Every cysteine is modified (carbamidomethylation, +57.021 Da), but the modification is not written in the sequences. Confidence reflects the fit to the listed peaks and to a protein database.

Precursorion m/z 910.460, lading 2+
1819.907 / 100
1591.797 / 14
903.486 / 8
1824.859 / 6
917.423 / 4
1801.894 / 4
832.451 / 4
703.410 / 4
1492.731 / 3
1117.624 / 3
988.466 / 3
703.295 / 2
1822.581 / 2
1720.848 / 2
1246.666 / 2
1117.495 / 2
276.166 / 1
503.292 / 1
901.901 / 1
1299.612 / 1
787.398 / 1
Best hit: VEVDMEK[hydroxyisobutyryl]AESLQVTR 90%
PTMs: hydroxyisobutyrylation on K7 | Elemental formula: C76H130N20O29S | Intensity explained: 92% | Cleavages seen: 10 of 14 | Organism: Mus musculus | Precursor neutral mass: 1818.905 Da
Identified fragments:
1819.907 / 100 [precursor]
1591.797 / 14 [y13]
903.486 / 8 [y8]
1824.859 / 6 [unknown]
917.423 / 4 [b7]
1801.894 / 4 [unknown]
832.451 / 4 [y7]
703.410 / 4 [y6]
1492.731 / 3 [y12]
1117.624 / 3 [y9]
988.466 / 3 [b8]
703.295 / 2 [b6]
1822.581 / 2 [unknown]
1720.848 / 2 [y14]
1246.666 / 2 [y10]
1117.495 / 2 [b9]
276.166 / 1 [y2]
503.292 / 1 [y4]
901.901 / 1 [unknown]
1299.612 / 1 [b11-H2O]
787.398 / 1 [y13-H2O++]

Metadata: Organism: Mus musculus. Experimental condition: material: kidney. The proteins underwent trypsin digestion. Acquisition was done on timsTOF Pro. Where isotope peaks gave a fragment's charge, it was converted to its singly charged m/z.